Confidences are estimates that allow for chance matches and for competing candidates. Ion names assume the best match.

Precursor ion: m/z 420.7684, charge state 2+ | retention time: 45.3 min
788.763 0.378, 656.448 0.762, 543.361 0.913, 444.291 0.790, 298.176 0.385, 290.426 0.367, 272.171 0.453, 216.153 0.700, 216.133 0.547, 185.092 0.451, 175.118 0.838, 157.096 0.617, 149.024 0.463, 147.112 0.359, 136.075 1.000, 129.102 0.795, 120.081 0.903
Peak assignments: y1 +R 175.12 | y4 +IGV 444.29 | y5 +V 543.36 | y6 +L 656.45 | b2 +SP 185.09 | b3 +L 298.18 | a2 157.10
Candidate: SPLVIGVR
Reliability: 95%
Modified residues: none
Formula: C38H69N11O10
Calculated monoisotopic mass: 839.5229 Da
Precursor error: -0.8 ppm
Share of listed intensity explained: 44%
Bond coverage: 4 of 7
Termini: one end was not made by the enzyme
Order not fixed by the main ion series: S1-P2, I5-V7

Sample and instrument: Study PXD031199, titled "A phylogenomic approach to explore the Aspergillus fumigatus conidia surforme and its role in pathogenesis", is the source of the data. Sample conditions: material: conidial surface peptides (trypsin shaving); medium: potato dextrose agar. The digest was prepared with trypsin. The mass spectrometer used for acquisition was Q Exactive HF.